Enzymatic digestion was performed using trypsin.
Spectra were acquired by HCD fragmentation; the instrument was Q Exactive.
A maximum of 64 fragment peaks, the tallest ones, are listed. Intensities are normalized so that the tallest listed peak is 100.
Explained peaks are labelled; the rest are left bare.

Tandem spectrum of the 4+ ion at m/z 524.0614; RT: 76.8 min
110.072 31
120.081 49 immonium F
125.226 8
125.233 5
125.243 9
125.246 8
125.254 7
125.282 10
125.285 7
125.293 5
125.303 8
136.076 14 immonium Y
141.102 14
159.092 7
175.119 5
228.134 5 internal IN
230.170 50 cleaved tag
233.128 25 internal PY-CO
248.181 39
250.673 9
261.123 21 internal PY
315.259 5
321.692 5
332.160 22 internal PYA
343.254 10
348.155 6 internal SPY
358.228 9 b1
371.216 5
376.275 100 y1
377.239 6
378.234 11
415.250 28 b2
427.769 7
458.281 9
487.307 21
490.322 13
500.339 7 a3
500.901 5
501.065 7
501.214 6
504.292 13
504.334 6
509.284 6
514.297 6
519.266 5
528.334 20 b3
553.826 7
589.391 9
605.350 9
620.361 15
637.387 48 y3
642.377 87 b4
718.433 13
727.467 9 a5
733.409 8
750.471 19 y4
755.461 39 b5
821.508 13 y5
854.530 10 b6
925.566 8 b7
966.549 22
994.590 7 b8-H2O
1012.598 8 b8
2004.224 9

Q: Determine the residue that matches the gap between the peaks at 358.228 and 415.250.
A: A difference of 57.022 is observed; it matches glycine (G), residue mass 57.021.

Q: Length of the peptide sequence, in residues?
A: Number of residues: 15.

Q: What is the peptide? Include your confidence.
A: [TMT6plex]-QGINIVASPYAINFK[TMT6plex]
Reliability: high
Alternatives: none close

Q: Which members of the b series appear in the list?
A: b1, b2, b3, b4, b5, b6, b7 and b8.

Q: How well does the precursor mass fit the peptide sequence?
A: A theoretical m/z of 524.0594 puts the error at +3.7 ppm.

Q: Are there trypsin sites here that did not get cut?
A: It has none.